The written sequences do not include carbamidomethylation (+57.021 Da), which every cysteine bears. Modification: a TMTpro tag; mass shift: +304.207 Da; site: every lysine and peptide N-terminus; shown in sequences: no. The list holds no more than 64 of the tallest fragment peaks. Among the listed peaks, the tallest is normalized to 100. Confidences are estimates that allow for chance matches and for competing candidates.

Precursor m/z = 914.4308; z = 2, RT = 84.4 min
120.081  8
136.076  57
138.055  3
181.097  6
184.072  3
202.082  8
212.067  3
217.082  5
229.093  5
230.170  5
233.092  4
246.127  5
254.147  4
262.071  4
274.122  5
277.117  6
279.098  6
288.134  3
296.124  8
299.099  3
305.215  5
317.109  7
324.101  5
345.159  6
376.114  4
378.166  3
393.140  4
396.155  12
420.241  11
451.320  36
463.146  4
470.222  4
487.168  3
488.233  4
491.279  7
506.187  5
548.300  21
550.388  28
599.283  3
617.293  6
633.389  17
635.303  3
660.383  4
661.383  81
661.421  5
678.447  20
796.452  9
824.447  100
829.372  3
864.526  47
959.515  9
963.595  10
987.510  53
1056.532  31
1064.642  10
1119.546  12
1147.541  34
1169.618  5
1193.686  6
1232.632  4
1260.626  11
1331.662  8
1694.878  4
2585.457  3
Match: DAGIYYCLASNNY
Match confidence: 99%
Other candidates: none close
Formula: C75[13C]7H119N17[15N]2O26S | Calculated mass: 1826.8470 Da | Precursor mass error: +0.0 ppm | Share of listed intensity explained: 60% | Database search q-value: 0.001 | Species: Rattus norvegicus | Neutral mass: 1826.847 Da | Stretches of unproven order: S10-N11, N12-Y13
Assigned peaks:
120.081  8 (?)
136.076  57 (imm Y)
138.055  3 (?)
181.097  6 (?)
184.072  3 (SN-H2O internal)
202.082  8 (SN internal)
212.067  3 (?)
217.082  5 (?)
229.093  5 (NN internal)
230.170  5 (?)
233.092  4 (?)
246.127  5 (CL-CO internal)
254.147  4 (?)
262.071  4 (?)
274.122  5 (CL internal)
277.117  6 (?)
279.098  6 (y2-NH3)
288.134  3 (?)
296.124  8 (y2)
299.099  3 (?)
305.215  5 (whole tag)
317.109  7 (?)
324.101  5 (YC internal)
345.159  6 (CLA internal)
376.114  4 (?)
378.166  3 (?)
393.140  4 (y3-NH3)
396.155  12 (?)
420.241  11 (b1)
451.320  36 (?)
463.146  4 (?)
470.222  4 (?)
487.168  3 (YYC internal)
488.233  4 (?)
491.279  7 (b2)
506.187  5 (?)
548.300  21 (b3)
550.388  28 (?)
599.283  3 (?)
617.293  6 (?)
633.389  17 (a4)
635.303  3 (?)
660.383  4 (?)
661.383  81 (b4)
661.421  5 (?)
678.447  20 (?)
796.452  9 (a5)
824.447  100 (b5)
829.372  3 (?)
864.526  47 (?)
959.515  9 (a6)
963.595  10 (?)
987.510  53 (b6)
1056.532  31 (?)
1064.642  10 (?)
1119.546  12 (a7)
1147.541  34 (b7)
1169.618  5 (?)
1193.686  6 (?)
1232.632  4 (a8)
1260.626  11 (b8)
1331.662  8 (b9)
1694.878  4 (?)
2585.457  3 (?)

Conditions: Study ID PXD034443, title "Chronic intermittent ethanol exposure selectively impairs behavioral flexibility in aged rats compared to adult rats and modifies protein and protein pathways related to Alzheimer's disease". The sample is from Rattus norvegicus. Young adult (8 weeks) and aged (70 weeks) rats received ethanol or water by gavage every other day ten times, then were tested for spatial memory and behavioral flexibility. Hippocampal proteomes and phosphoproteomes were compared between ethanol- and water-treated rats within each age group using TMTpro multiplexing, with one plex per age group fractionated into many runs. enzyme=trypsin. Spectra were acquired on Q Exactive HF.